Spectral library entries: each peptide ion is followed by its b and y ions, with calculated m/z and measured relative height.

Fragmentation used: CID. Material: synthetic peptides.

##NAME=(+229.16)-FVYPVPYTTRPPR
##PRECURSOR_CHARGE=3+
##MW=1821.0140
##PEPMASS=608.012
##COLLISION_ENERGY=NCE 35
M/Z | Height | annotation
175.119 | 0.04 | y1
263.166 | 0.01 | y4++
272.172 | 0.03 | y2
313.690 | 0.05 | y5++
364.214 | 0.05 | y6++
369.224 | 0.27 | y3
377.239 | 0.17 | b1
445.746 | 0.04 | y7++
476.307 | 0.34 | b2
494.272 | 0.78 | y8++
525.326 | 0.05 | y4
543.806 | 0.09 | y9++
592.333 | 0.48 | y10++
626.373 | 0.08 | y5
639.370 | 1.00 | b3
673.864 | 0.26 | y11++
723.399 | 0.24 | y12++
727.421 | 0.57 | y6
736.423 | 0.11 | b4
775.932 | 0.03 | b11++
824.458 | 0.20 | b12++
835.492 | 0.68 | b5
890.484 | 0.06 | y7
987.537 | 0.33 | y8
1095.608 | 0.02 | b7
1183.658 | 0.01 | y10

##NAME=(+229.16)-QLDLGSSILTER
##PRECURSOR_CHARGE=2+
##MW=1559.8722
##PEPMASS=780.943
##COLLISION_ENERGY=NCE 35
M/Z | Height | annotation
358.229 | 0.20 | b1
405.209 | 0.02 | y3
471.313 | 0.11 | b2
488.277 | 0.03 | y9++
518.293 | 0.04 | y4
586.340 | 0.93 | b3
631.377 | 0.02 | y5
699.424 | 0.12 | b4
718.409 | 0.04 | y6
756.445 | 0.07 | b5
805.441 | 0.04 | y7
843.477 | 0.05 | b6
862.463 | 0.21 | y8
930.509 | 0.08 | b7
975.547 | 1.00 | y9
1043.593 | 0.10 | b8
1090.574 | 0.20 | y10
1156.677 | 0.12 | b9
1203.658 | 0.24 | y11
1257.725 | 0.03 | b10
1386.768 | 0.10 | b11

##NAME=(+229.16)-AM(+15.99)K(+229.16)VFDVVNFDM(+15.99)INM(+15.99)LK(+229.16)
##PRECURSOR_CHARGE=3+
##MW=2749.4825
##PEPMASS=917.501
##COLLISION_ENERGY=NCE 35
M/Z | Height | annotation
376.276 | 0.43 | y1
489.360 | 0.21 | y2
583.836 | 0.64 | b6++
633.370 | 0.29 | b7++
636.395 | 0.14 | y3
682.904 | 0.36 | b8++
693.852 | 0.07 | y9++
739.926 | 0.36 | b9++
750.438 | 0.43 | y4
813.460 | 0.43 | b10++
863.522 | 0.29 | y5
870.973 | 1.00 | b11++
944.491 | 0.43 | b12++
1001.033 | 0.43 | b13++
1010.558 | 0.21 | y6
1058.055 | 0.21 | b14++
1125.585 | 0.14 | y7
1131.572 | 0.21 | b15++
1166.664 | 0.07 | b6
1188.114 | 0.14 | b16++
1265.733 | 0.21 | b7
1272.653 | 0.07 | y8
1364.801 | 0.14 | b8
1386.696 | 0.14 | y9
1584.833 | 0.07 | y11

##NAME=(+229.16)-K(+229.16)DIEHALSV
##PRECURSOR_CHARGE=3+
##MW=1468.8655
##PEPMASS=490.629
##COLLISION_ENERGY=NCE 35
M/Z | Height | annotation
205.118 | 0.09 | y2
408.273 | 0.01 | b3++
442.230 | 0.11 | y8++
472.794 | 0.15 | b4++
541.324 | 0.61 | b5++
576.843 | 1.00 | b6++
633.385 | 0.36 | b7++
676.901 | 0.05 | b8++

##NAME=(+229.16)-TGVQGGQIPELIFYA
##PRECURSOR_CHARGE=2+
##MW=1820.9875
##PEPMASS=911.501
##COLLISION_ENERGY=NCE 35
M/Z | Height | annotation
400.187 | 0.11 | y3
487.308 | 0.03 | b3
513.271 | 0.03 | y4
615.366 | 0.05 | b4
626.355 | 0.01 | y5
672.388 | 0.03 | b5
729.409 | 0.03 | b6
852.450 | 0.61 | y7
857.468 | 0.13 | b7
965.534 | 0.08 | y8
970.552 | 1.00 | b8
1196.647 | 0.06 | b10
1207.636 | 0.01 | y11
1309.731 | 0.13 | b11
1422.815 | 0.23 | b12
1569.884 | 0.01 | b13

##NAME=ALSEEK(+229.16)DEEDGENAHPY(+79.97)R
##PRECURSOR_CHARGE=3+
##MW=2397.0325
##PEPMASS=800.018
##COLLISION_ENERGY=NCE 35
M/Z | Height | annotation
272.160 | 0.03 | b3
326.634 | 0.07 | y4++
401.203 | 0.03 | b4
418.149 | 0.08 | y2
419.174 | 0.04 | y6++
444.255 | 0.02 | b6++
483.695 | 0.05 | y7++
501.769 | 0.03 | b7++
512.206 | 0.33 | y8++
515.201 | 0.94 | y3
530.246 | 0.03 | b5
569.719 | 0.31 | y9++
630.811 | 0.11 | b9++
634.241 | 0.10 | y10++
652.260 | 0.25 | y4
688.325 | 0.08 | b10++
698.762 | 0.10 | y11++
716.836 | 0.05 | b11++
723.297 | 0.24 | y5
756.275 | 0.38 | y12++
781.357 | 0.76 | b12++
837.340 | 0.13 | y6
838.378 | 0.09 | b13++
873.897 | 0.16 | b14++
887.504 | 0.08 | b6
934.904 | 0.26 | y13++
942.426 | 1.00 | b15++
966.383 | 0.03 | y7
990.953 | 0.13 | b16++
999.426 | 0.02 | y14++
1002.531 | 0.16 | b7
1023.404 | 0.12 | y8
1063.947 | 0.11 | y15++
1107.463 | 0.06 | y16++
1112.468 | 0.20 | b17++
1131.573 | 0.06 | b8
1138.431 | 0.06 | y9
1260.616 | 0.07 | b9
1267.474 | 0.02 | y10
1375.643 | 0.15 | b10
1432.664 | 0.01 | b11
1511.543 | 0.01 | y12
1561.707 | 0.02 | b12
1675.750 | 0.02 | b13
1746.787 | 0.05 | b14

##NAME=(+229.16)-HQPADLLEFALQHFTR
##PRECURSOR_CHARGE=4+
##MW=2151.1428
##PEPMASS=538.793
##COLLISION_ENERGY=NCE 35
M/Z | Height | annotation
175.119 | 0.03 | y1
184.118 | 0.03 | b1++
230.122 | 0.09 | y5+++
248.147 | 0.41 | b2++
276.167 | 0.06 | y2
280.651 | 0.10 | y4++
291.496 | 0.01 | y7+++
296.674 | 0.19 | b3++
332.192 | 0.49 | b4++
340.519 | 0.02 | y8+++
344.680 | 0.03 | y5++
367.229 | 0.42 | b1
383.533 | 0.02 | y9+++
389.706 | 0.95 | b5++
401.222 | 0.12 | y6++
421.228 | 0.04 | y10+++
423.235 | 0.22 | y3
436.741 | 0.14 | y7++
446.248 | 0.61 | b6++
458.922 | 0.04 | y11+++
495.288 | 1.00 | b2
497.265 | 0.03 | y12+++
502.790 | 0.21 | b7++
510.275 | 0.66 | y8++
520.944 | 0.22 | y13+++
553.295 | 0.92 | y14+++
560.294 | 0.34 | y4
567.311 | 0.32 | b8++
574.796 | 0.63 | y9++
577.312 | 0.05 | b13+++
592.340 | 0.03 | b3
595.981 | 0.03 | y15+++
626.335 | 0.01 | b14+++
631.338 | 0.81 | y10++
640.845 | 0.22 | b9++
660.018 | 0.03 | b15+++
663.378 | 0.04 | b4
676.364 | 0.35 | b10++
688.353 | 0.70 | y5
732.906 | 0.05 | b11++
745.394 | 0.72 | y12++
778.405 | 0.06 | b5
780.912 | 0.23 | y13++
796.935 | 0.03 | b12++
801.437 | 0.12 | y6
829.438 | 0.81 | y14++
865.465 | 0.01 | b13++
872.474 | 0.07 | y7
891.489 | 0.05 | b6
1019.542 | 0.04 | y8
1148.585 | 0.01 | y9

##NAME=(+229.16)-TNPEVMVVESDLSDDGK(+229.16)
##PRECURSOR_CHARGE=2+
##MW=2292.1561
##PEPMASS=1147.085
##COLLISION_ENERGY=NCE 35
M/Z | Height | annotation
331.218 | 0.01 | b1
376.276 | 0.13 | y1
433.297 | 1.00 | y2
445.261 | 0.27 | b2
542.314 | 0.05 | b3
548.324 | 0.33 | y3
597.788 | 0.03 | y9++
663.351 | 0.12 | y4
671.356 | 0.53 | b4
750.383 | 0.23 | y5
762.377 | 0.03 | y12++
770.425 | 0.51 | b5
863.467 | 0.87 | y6
876.432 | 0.02 | y14++
901.465 | 0.93 | b6
924.959 | 0.12 | y15++
978.494 | 0.17 | y7
981.980 | 0.05 | y16++
1000.534 | 0.85 | b7
1065.526 | 0.49 | y8
1099.602 | 0.52 | b8
1194.569 | 0.35 | y9
1228.645 | 0.43 | b9
1293.637 | 0.73 | y10
1315.677 | 0.13 | b10
1392.706 | 0.37 | y11
1430.703 | 0.79 | b11
1523.746 | 0.43 | y12
1543.787 | 0.09 | b12
1622.814 | 0.20 | y13
1630.820 | 0.04 | b13
1745.847 | 0.28 | b14
1751.857 | 0.04 | y14
1848.910 | 0.27 | y15
1860.873 | 0.66 | b15
1917.895 | 0.03 | b16
1962.953 | 0.03 | y16

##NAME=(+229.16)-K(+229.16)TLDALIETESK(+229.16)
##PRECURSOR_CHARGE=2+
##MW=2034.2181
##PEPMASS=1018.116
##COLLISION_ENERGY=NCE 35
M/Z | Height | annotation
376.276 | 0.04 | y1
463.308 | 0.19 | y2
550.858 | 0.02 | b6++
587.428 | 0.16 | b1
592.350 | 0.05 | y3
607.400 | 0.01 | b7++
671.921 | 0.03 | b8++
688.476 | 0.07 | b2
693.398 | 0.22 | y4
786.966 | 0.03 | b10++
801.560 | 0.09 | b3
822.441 | 0.19 | y5
830.482 | 0.01 | b11++
916.587 | 1.00 | b4
935.525 | 0.14 | y6
987.624 | 0.13 | b5
1048.609 | 0.08 | y7
1100.708 | 0.16 | b6
1119.646 | 0.89 | y8
1213.792 | 0.18 | b7
1234.673 | 0.12 | y9
1342.835 | 0.23 | b8
1347.757 | 0.07 | y10
1443.882 | 0.04 | b9
1448.805 | 0.20 | y11
1572.925 | 0.17 | b10
1659.957 | 0.05 | b11

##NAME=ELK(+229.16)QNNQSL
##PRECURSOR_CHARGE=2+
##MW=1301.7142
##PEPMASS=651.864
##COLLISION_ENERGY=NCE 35
M/Z | Height | annotation
219.134 | 0.06 | y2
243.134 | 0.07 | b2
347.193 | 0.09 | y3
421.750 | 0.09 | b5++
461.235 | 0.25 | y4
478.772 | 0.23 | b6++
530.801 | 0.19 | y7++
542.801 | 0.77 | b7++
575.278 | 0.22 | y5
586.317 | 1.00 | b8++
587.343 | 0.16 | y8++
600.392 | 0.36 | b3
703.337 | 0.22 | y6
728.450 | 0.14 | b4
842.493 | 0.16 | b5
956.536 | 0.17 | b6
1060.595 | 0.04 | y7

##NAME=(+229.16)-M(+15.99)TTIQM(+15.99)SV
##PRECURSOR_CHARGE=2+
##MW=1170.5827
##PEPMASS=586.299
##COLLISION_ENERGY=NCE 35
M/Z | Height | annotation
205.118 | 0.17 | y2
352.154 | 0.40 | y3
377.206 | 0.04 | b1
478.253 | 0.17 | b2
480.212 | 0.66 | y4
579.301 | 0.11 | b3
692.385 | 1.00 | b4
694.344 | 0.19 | y6
795.392 | 0.04 | y7
820.444 | 0.77 | b5
967.479 | 0.49 | b6

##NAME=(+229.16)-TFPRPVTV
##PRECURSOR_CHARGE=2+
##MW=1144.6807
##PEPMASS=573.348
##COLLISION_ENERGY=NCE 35
M/Z | Height | annotation
219.134 | 0.13 | y2
331.218 | 0.24 | b1
366.224 | 0.47 | b4++
408.242 | 0.04 | y7++
414.750 | 0.01 | b5++
415.255 | 0.20 | y4
464.284 | 0.31 | b6++
478.286 | 0.49 | b2
514.808 | 1.00 | b7++
668.409 | 0.40 | y6
731.440 | 0.33 | b4
815.477 | 0.43 | y7
927.561 | 0.03 | b6
1028.609 | 0.02 | b7

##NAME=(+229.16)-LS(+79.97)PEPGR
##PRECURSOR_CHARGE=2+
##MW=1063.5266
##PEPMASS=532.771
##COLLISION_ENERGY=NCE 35
M/Z | Height | annotation
175.119 | 0.08 | y1
229.622 | 0.01 | y4++
329.193 | 0.80 | y3
343.254 | 0.09 | b1
361.647 | 0.02 | y6++
458.236 | 0.08 | y4
510.253 | 0.44 | b2
555.289 | 1.00 | y5
607.305 | 0.02 | b3
722.287 | 0.08 | y6
736.348 | 0.57 | b4
890.422 | 0.05 | b6

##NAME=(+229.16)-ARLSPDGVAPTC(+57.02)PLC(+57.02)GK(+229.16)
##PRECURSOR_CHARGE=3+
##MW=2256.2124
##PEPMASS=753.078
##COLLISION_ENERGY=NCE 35
M/Z | Height | annotation
297.168 | 0.03 | y3++
301.207 | 0.04 | b1
329.216 | 0.08 | b4++
353.710 | 0.01 | y4++
376.276 | 0.11 | y1
377.742 | 0.02 | b5++
402.236 | 0.19 | y5++
433.297 | 0.28 | y2
435.256 | 1.00 | b6++
463.766 | 0.07 | b7++
482.251 | 0.20 | y6++
513.301 | 0.24 | b8++
532.775 | 0.02 | y7++
548.819 | 0.73 | b9++
570.393 | 0.02 | b3
581.302 | 0.77 | y8++
593.328 | 0.37 | y3
597.346 | 0.12 | b10++
616.820 | 0.17 | y9++
647.869 | 0.18 | b11++
657.424 | 0.06 | b4
666.354 | 0.01 | y10++
694.865 | 0.02 | y11++
706.412 | 0.16 | y4
727.885 | 0.66 | b12++
776.411 | 0.06 | b13++
800.905 | 0.04 | y13++
803.465 | 0.93 | y5
832.953 | 0.27 | b14++
844.421 | 0.03 | y14++
869.504 | 0.12 | b6
900.963 | 0.02 | y15++
912.969 | 0.18 | b15++
926.526 | 0.03 | b7
941.479 | 0.05 | b16++
963.495 | 0.13 | y6
979.013 | 0.02 | y16++
1025.594 | 0.20 | b8
1064.543 | 0.08 | y7
1096.631 | 0.62 | b9
1161.596 | 0.28 | y8
1232.633 | 0.05 | y9
1294.732 | 0.05 | b11
1388.723 | 0.26 | y11
1454.762 | 0.03 | b12